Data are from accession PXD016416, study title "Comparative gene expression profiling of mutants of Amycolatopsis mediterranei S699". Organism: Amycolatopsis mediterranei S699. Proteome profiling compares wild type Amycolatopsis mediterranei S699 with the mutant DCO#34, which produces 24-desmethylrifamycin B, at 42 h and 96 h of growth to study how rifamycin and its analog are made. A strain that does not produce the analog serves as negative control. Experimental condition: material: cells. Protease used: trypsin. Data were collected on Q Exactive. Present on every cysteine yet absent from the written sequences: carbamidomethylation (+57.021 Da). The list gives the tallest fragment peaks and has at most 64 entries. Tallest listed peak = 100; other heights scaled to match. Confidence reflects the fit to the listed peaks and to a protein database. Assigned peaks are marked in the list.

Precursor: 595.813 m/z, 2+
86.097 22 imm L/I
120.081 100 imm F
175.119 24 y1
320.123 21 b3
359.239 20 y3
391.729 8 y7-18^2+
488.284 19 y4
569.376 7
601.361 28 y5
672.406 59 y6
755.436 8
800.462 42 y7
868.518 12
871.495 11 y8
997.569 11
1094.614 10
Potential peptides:
- GDFAQALEALR 99%
Molecular formula: C52H83N15O17 | Calculated monoisotopic mass: 1189.6091 Da | Explained intensity: 88% | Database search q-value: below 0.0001 | Protein match: DUF58 domain-containing protein (RAM_25200, A0A9R0NZJ2) | Measured neutral mass: 1189.611 Da | Stretches of unproven order: G1-F3, A9-L10